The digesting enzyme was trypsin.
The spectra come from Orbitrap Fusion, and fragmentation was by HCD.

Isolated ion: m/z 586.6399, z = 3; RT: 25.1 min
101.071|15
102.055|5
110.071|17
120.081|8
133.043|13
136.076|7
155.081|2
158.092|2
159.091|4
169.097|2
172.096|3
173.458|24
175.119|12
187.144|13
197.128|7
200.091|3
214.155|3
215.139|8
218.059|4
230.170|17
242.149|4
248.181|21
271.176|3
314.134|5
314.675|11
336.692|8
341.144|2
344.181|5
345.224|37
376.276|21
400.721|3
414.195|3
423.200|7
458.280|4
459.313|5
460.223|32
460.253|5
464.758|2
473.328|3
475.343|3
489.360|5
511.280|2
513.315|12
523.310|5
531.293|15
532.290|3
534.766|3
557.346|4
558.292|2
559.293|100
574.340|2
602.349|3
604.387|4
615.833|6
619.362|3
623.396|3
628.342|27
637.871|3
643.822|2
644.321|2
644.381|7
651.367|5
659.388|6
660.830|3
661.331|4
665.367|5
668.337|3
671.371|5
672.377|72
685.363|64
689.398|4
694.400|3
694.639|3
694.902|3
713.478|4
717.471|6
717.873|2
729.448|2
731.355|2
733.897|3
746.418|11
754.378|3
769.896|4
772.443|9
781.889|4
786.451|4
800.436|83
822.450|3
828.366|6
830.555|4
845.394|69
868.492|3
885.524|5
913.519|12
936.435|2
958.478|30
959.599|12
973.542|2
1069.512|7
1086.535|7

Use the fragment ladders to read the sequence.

Neutral mass 1756.898 Da (precursor m/z 586.6399, 3+).

Starting from water plus a proton (19.018), the y series reads from the C-terminus:
y1 175.119: +156.101 = R
y3 345.224: +170.105 = a mass that would fit A + V, or G + L/I
y4 460.253: +115.029 = D
y5 531.293: +71.040 = A
y6 628.342: +97.049 = P
y7 685.363: +57.021 = G
y8 845.394: +160.031 = C(+57.02)
y9 958.478: +113.084 = L/I
y10 1086.535: +128.057 = Q
Remaining mass between the last y ion and MH+: 671.37 = a gap of unknown composition

b ladder, read from the N-terminal end, beginning with a proton (1.007):
b2 460.223: +459.216 = possibly D + D, after taking off the terminal +229.16
b3 559.293: +99.070 = V
b4 672.377: +113.084 = L/I
b5 800.436: +128.059 = Q
b6 913.519: +113.083 = L/I

That gives [459.216 Da]VLQLC[+57.0215]GPAD[170.105 Da]R; these steps do not settle the rest. Leu and Ile weigh the same, so both are written L.

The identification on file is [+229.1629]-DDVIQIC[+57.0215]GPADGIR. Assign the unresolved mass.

[+229.1629]-DD weighs 459.217, for the gap of 459.216.
GI weighs 170.106, for the gap of 170.105.
The peptide's calculated mass is 1756.898 Da.

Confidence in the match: 90%
Other possibilities: [+229.1629]-DDLVQIC[+57.0215]GPADGIR [5%]
Peak assignments (best match): b3 559.293, b5 800.436, b4 672.377, y8 845.394, y7 685.363, y3 345.224, b2 460.223, y9 958.478, y6 628.342, whole tag 230.170, imm. Q 101.071, y5 531.293, imm. C(cam) 133.043, y1 175.119, b6 913.519, y6^2 314.675, a5 772.443, y10-17 1069.512, y8^2 423.200, y10 1086.535, a4 644.381, y8-17 828.366, y4 460.253, a6 885.524, int(IQ) 242.149, int(C[+57.0215]G) 218.059, y7-17 668.337, y2-17 271.176, y8-18^2 414.195, int(IQ-28) 214.155, y10-18^2 534.766, int(PA) 169.097, int(GPAD) 341.144, int(GP) 155.081, y1-17 158.092